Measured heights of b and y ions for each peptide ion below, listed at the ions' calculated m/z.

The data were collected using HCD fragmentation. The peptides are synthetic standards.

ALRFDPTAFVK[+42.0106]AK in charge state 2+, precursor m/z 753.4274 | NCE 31
147.113 0.210 [y1]
185.128 0.030 [b2]
218.150 0.370 [y2]
341.230 0.100 [b3]
388.255 0.450 [y3]
436.735 0.110 [b8^2]
487.324 0.140 [y4]
510.269 0.130 [b9^2]
559.803 0.020 [b10^2]
603.325 1.000 [b5]
634.392 0.060 [y5]
644.856 0.060 [b11^2]
661.367 0.020 [y11^2]
801.425 0.070 [b7]
872.462 0.340 [b8]
903.530 0.560 [y8]
1018.557 0.030 [y9]
1019.531 0.500 [b9]
1118.599 0.580 [b10]
1165.625 0.080 [y10]
1288.705 0.330 [b11]
1359.742 0.250 [b12]

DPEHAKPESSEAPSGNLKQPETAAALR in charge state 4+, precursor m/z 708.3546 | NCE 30
175.119 0.030 [y1]
213.087 0.030 [b2]
342.130 0.040 [b3]
359.240 0.030 [y3]
414.732 0.140 [y8^2]
430.277 0.060 [y4]
452.712 0.030 [b8^2]
479.188 0.040 [b4]
496.228 0.030 [b9^2]
501.314 0.060 [y5]
518.286 0.260 [y15^3]
539.744 0.050 [b10^2]
541.965 0.040 [y16^3]
542.809 0.040 [y10^2]
550.226 0.090 [b5]
599.351 0.020 [y11^2]
602.362 0.130 [y6]
604.265 0.150 [b11^2]
639.784 0.310 [b12^2]
668.320 0.070 [b19^3]
678.321 0.070 [b6]
684.883 0.060 [y13^2]
688.310 0.030 [b13^2]
718.366 0.050 [y21^3]
728.399 0.130 [y14^2]
731.405 0.050 [y7]
731.826 0.030 [b14^2]
760.337 0.050 [b15^2]
776.926 0.830 [y15^2]
784.743 0.040 [y23^3]
812.444 0.220 [y16^2]
817.358 0.130 [b16^2]
828.457 1.000 [y8]
873.444 0.030 [y25^3]
876.966 0.060 [y17^2]
904.416 0.030 [b8]
920.482 0.040 [y18^2]
937.948 0.050 [b18^2]
956.516 0.260 [y9]
963.998 0.050 [y19^2]
1001.977 0.020 [b19^2]
1077.045 0.030 [y21^2]
1084.611 0.060 [y10]
1207.523 0.030 [b11]
1278.560 0.110 [b12]

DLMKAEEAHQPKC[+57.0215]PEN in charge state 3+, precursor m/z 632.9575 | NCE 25
133.061 0.273 [y1]
229.118 0.182 [b2]
359.156 0.273 [y3]
513.240 0.455 [b9^2]
540.748 0.273 [y9^2]
577.269 1.000 [b10^2]
705.309 0.273 [y12^2]
744.334 0.818 [y6]
769.357 0.364 [y13^2]
769.858 0.364 [b13^2]
817.376 0.091 [b7]
834.877 0.273 [y14^2]
882.906 0.273 [b15^2]
1025.472 0.091 [b9]

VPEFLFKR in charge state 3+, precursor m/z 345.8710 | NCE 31
152.111 0.010 [y2^2]
175.119 0.440 [y1]
197.128 0.020 [b2]
225.645 0.030 [y3^2]
282.187 0.050 [y4^2]
303.214 0.230 [y2]
355.721 0.140 [y5^2]
420.242 0.090 [y6^2]
450.282 0.480 [y3]
468.769 0.280 [y7^2]
563.366 0.450 [y4]
710.435 1.000 [y5]
839.477 0.700 [y6]

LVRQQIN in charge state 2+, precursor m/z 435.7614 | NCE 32
133.061 0.510 [y1]
213.160 0.070 [b2]
246.145 0.070 [y2]
313.193 0.070 [b5^2]
497.319 0.190 [b4]
625.378 1.000 [b5]
658.363 0.250 [y5]
738.462 0.100 [b6]
757.432 0.080 [y6]

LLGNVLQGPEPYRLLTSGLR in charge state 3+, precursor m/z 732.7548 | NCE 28
175.119 0.010 [y1]
227.175 0.190 [b2]
284.197 0.040 [b3]
398.240 0.060 [b4]
497.308 0.110 [b5]
533.304 0.020 [y5]
588.348 0.070 [y10^2]
610.392 0.020 [b6]
646.388 0.010 [y6]
701.396 0.150 [y12^2]
729.907 0.610 [y13^2]
738.451 0.020 [b7]
759.472 0.010 [y7]
793.936 0.490 [y14^2]
850.478 0.810 [y15^2]
900.012 0.210 [y16^2]
957.034 0.110 [y17^2]
985.545 1.000 [y18^2]
1042.087 0.080 [y19^2]

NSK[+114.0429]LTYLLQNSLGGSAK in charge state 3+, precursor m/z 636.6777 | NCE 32
147.113 0.100 [y1]
202.082 0.100 [b2]
218.150 0.060 [y2]
305.182 0.090 [y3]
362.203 0.130 [y4]
419.225 0.560 [y5]
431.225 0.060 [y9^2]
444.220 0.120 [b3]
467.753 0.050 [b7^2]
487.767 0.030 [y10^2]
532.309 0.320 [y6]
544.309 0.020 [y11^2]
557.304 0.120 [b4]
619.341 0.500 [y7]
658.352 0.090 [b5]
733.384 1.000 [y8]
821.415 0.400 [b6]
861.442 0.630 [y9]
934.499 0.430 [b7]
974.527 0.390 [y10]
1047.583 0.100 [b8]
1351.722 0.030 [y13]

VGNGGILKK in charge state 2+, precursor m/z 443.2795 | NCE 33
147.113 0.260 [y1]
157.097 0.250 [b2]
271.140 0.040 [b3]
275.208 0.310 [y2]
308.213 0.030 [y6^2]
328.162 0.020 [b4]
365.235 0.100 [y7^2]
388.292 0.220 [y3]
393.745 0.180 [y8^2]
498.267 0.010 [b6]
501.376 0.040 [y4]
558.397 0.120 [y5]
615.419 0.410 [y6]
729.462 0.320 [y7]
786.483 1.000 [y8]

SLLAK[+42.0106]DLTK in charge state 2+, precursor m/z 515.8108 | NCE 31
147.113 0.050 [y1]
201.123 0.550 [b2]
248.160 0.070 [y2]
314.207 0.100 [b3]
359.211 0.030 [y6^2]
361.245 0.070 [y3]
385.245 0.020 [b4]
415.753 0.260 [y7^2]
476.271 0.120 [y4]
555.350 0.020 [b5]
646.377 0.370 [y5]
717.414 0.920 [y6]
830.498 1.000 [y7]

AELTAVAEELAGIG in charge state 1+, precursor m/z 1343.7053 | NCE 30
201.087 0.170 [b2]
314.171 0.250 [b3]
415.219 0.260 [b4]
486.256 0.560 [b5]
585.324 1.000 [b6]
656.361 0.490 [b7]
785.404 0.600 [b8]
914.447 0.780 [b9]
1027.531 0.330 [b10]
1098.568 0.150 [b11]
1155.589 0.110 [b12]

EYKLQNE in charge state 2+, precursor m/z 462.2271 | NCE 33
148.060 1.000 [y1]
262.103 0.533 [y2]
293.113 0.044 [b2]
390.162 0.067 [y3]
631.341 0.533 [y5]
662.351 0.133 [b5]
776.394 0.044 [b6]
794.404 0.067 [y6]

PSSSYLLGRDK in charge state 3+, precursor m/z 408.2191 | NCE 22
147.113 0.050 [y1]
185.092 0.080 [b2]
238.135 0.020 [y4^2]
272.124 0.020 [b3]
294.677 0.190 [y5^2]
351.219 0.070 [y6^2]
359.156 0.060 [b4]
418.241 0.010 [y3]
432.751 0.030 [y7^2]
475.262 0.580 [y4]
476.267 0.180 [y8^2]
481.259 0.010 [b9^2]
519.783 0.380 [y9^2]
522.219 0.300 [b5]
538.772 0.110 [b10^2]
563.299 1.000 [y10^2]
588.346 0.560 [y5]
635.304 0.200 [b6]
701.430 0.080 [y6]
864.494 0.020 [y7]
951.526 0.010 [y8]